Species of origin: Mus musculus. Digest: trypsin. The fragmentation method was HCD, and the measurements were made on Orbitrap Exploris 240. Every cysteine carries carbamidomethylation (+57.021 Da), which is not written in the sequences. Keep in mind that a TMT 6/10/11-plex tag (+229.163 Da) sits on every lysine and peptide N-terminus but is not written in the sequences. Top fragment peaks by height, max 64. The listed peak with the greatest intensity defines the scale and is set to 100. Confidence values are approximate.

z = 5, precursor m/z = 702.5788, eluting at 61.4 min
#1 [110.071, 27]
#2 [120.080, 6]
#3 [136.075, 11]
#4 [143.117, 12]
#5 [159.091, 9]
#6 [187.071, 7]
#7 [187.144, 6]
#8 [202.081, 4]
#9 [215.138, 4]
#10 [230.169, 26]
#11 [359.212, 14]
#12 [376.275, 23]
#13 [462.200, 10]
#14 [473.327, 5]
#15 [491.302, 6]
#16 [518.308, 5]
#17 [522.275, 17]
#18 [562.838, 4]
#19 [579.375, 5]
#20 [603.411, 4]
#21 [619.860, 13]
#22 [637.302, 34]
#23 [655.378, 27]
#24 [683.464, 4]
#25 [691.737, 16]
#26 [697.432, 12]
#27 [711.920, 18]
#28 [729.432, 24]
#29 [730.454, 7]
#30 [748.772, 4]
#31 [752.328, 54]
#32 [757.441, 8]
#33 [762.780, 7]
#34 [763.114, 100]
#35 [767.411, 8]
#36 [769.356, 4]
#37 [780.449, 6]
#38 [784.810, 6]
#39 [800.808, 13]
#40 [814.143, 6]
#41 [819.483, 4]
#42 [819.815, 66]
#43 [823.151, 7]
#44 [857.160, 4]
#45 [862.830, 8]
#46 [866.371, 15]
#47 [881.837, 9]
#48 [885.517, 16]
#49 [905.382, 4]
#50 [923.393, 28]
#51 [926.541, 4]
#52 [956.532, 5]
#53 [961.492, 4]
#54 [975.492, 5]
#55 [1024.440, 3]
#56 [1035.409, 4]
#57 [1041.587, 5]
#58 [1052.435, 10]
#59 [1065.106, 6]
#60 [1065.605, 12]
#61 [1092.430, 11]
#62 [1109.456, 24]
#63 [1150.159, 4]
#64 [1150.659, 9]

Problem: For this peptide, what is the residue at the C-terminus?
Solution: Lysine, K.

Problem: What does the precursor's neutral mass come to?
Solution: Computed: 3507.858 Da. Method: (m/z − 1.00728) × 5.

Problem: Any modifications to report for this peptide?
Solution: No, none.

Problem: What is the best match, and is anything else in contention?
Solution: EYDDNGEGITIFRPLHLANKFEDK - 99%

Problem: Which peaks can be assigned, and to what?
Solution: 376.275 y1, 491.302 y2, 767.411 y4, 562.838 y5²⁺, 619.860 y6²⁺, 655.378 y7²⁺, 711.920 y8²⁺, 780.449 y9²⁺, 885.517 y11²⁺, 691.737 y13³⁺, 729.432 y14³⁺, 763.114 y15³⁺, 800.808 y16³⁺, 819.815 y17³⁺, 862.830 y18³⁺, 881.837 y19³⁺, 359.212 b1, 522.275 b2, 637.302 b3, 752.328 b4, 866.371 b5, 923.393 b6, 1052.435 b7, 1109.456 b8, 975.492 b15²⁺, 905.382 b6-H2O, 1035.409 b7-NH3, 1092.430 b8-NH3, 1024.440 a7, 187.071 int(GE), 187.144 int(IT-CO), 215.138 int(IT), 518.308 int(TIFR), 110.071 immonium H, 120.080 immonium F, 136.075 immonium Y, 230.169 whole tag

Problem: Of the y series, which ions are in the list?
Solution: y1, y2, y4, y5, y6, y7, y8, y9, y11, y13, y14, y15, y16, y17, y18 and y19.

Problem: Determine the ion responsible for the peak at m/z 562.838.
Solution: It is y5²⁺ at m/z 562.838: the last 5 residues (KFEDK), charge 2+.

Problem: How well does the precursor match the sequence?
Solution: The mass error is -0.9 ppm, as the calculated m/z is 702.5794.